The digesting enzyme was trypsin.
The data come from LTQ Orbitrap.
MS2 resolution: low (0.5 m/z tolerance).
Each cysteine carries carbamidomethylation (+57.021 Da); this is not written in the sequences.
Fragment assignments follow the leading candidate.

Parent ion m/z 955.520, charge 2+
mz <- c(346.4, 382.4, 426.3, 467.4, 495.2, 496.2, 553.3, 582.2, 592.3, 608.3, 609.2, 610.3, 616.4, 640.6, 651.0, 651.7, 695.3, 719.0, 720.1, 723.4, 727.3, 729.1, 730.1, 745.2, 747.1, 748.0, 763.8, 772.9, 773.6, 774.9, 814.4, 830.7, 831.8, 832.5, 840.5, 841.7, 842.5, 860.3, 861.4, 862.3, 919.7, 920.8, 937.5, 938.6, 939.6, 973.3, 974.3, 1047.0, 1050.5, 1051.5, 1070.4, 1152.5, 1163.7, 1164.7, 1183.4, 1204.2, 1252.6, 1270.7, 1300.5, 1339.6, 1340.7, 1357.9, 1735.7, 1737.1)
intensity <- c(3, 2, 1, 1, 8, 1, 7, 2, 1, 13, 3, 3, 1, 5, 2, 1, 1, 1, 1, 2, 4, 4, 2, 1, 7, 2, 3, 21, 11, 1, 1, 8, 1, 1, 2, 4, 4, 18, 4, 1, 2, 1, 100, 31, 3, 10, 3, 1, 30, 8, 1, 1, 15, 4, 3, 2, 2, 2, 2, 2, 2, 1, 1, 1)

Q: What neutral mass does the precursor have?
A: The value is 1909.025 Da, the product of (m/z − 1.00728) and 2.

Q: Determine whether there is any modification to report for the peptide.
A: No, none to report.

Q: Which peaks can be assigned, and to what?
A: y5 (553.3), y6 (640.6), y7 (727.3), y9 (937.5), y10 (1050.5), y11 (1163.7), y12^2 (651.0), y14^2 (772.9), y15^2 (830.7), b6 (747.1), b7 (860.3), b8 (973.3), b10 (1183.4), b11 (1270.7), y9-H2O (919.7), b6-H2O (729.1), b12-NH3 (1340.7), b6-H2O 13C (730.1), b6 13C (748.0), b7 13C (861.4), y9-H2O 13C (920.8), y9 13C (938.6), b8 13C (974.3), y10 13C (1051.5), y11 13C (1164.7)

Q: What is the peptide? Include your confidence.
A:
1. SYDPFHLIPLSSPPALR (near certain)